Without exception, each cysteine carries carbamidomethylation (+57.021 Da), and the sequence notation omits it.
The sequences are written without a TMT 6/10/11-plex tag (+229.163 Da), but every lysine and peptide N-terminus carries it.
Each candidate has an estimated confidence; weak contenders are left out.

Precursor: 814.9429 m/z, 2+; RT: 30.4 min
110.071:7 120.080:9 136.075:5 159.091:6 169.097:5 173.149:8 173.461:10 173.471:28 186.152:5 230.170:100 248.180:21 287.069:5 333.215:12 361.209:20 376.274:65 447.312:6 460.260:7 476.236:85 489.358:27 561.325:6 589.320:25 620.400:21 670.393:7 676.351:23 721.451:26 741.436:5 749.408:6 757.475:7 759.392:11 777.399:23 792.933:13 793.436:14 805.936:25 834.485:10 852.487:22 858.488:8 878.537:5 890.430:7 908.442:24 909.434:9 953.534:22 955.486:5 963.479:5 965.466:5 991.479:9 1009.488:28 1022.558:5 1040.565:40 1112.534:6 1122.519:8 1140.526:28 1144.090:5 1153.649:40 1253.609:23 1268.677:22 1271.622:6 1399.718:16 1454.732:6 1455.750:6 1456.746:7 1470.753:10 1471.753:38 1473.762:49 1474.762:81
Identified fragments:
376.274 → y1 +K
489.358 → y2 +L
620.400 → y3 +M
721.451 → y4 +T
852.487 → y5 +M
953.534 → y6 +T
1040.565 → y7 +S
1153.649 → y8 +L
1268.677 → y9 +D
361.209 → b1 +M
476.236 → b2 +D
589.320 → b3 +L
676.351 → b4 +S
777.399 → b5 +T
908.442 → b6 +M
1009.488 → b7 +T
1140.526 → b8 +M
1253.609 → b9 +L
1022.558 → y7-H2O
759.392 → b5-H2O
890.430 → b6-H2O
991.479 → b7-H2O
1122.519 → b8-H2O
333.215 → a1
561.325 → a3
749.408 → a5
1112.534 → a8
805.936 → p-H2O(2+)
230.170 → intact tag
Peptide: MDLSTMTMLK
Certainty: high
Also possible: nothing close
Mods: only the fixed ones
Calculated monoisotopic mass: 1627.8753 Da
Intensity explained: 63%
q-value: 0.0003
Order not fixed by the main ion series: none

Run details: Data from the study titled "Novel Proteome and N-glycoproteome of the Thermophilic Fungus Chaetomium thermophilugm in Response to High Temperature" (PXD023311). The biological material was derived from Thermochaetoides thermophila. Sample conditions: strain: CGMCC 3.17990; material: mycelium; medium: CCM medium; time: 3 days growth; temperature: 30, 50 and 55 °C mixed in one TMT set; fraction: 1. Peptides were produced with trypsin as the protease. Measured on Q Exactive Plus (HCD).